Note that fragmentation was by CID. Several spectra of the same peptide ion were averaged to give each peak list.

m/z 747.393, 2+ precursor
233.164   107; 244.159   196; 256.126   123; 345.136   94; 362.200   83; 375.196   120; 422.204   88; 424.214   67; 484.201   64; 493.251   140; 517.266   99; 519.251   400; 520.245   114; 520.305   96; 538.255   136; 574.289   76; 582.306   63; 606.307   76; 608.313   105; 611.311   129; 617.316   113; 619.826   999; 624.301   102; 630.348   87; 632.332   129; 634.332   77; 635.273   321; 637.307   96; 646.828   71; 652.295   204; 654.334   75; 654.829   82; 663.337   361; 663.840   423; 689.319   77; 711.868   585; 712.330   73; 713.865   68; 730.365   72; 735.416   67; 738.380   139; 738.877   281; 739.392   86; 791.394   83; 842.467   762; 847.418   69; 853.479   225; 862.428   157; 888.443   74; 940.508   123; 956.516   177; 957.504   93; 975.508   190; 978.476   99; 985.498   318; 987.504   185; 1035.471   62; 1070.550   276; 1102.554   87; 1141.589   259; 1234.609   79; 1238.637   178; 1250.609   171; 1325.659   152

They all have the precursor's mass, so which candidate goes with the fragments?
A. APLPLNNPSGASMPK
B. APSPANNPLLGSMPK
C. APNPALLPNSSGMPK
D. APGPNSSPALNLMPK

APSPANNPLLGSMPK (B).

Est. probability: 0.99
Fragment matches: y12^2 (619.826); y8 (842.467); y14^2 (711.868); y13^2 iso1 (663.840); y5 (519.251); y13^2 (663.337); b7-NH3 (635.273); p-NH3^2 (738.877); y10 (1070.550); y11 (1141.589); b7 (652.295); y2 (244.159); b10 (975.508); y12 (1238.637); y9 (956.516); b13 (1250.609); b9 (862.428); y13 (1325.659); p-H2O^2 (738.380); b6 (538.255); y12-NH3^2 (611.311); y6 (632.332); b3 (256.126); y3 (375.196); b6-H2O (520.245); a7 (624.301); b10-H2O (957.504); b12-NH3 (1102.554); y13-NH3^2 (654.829); y13-H2O^2 (654.334); b5 (424.214)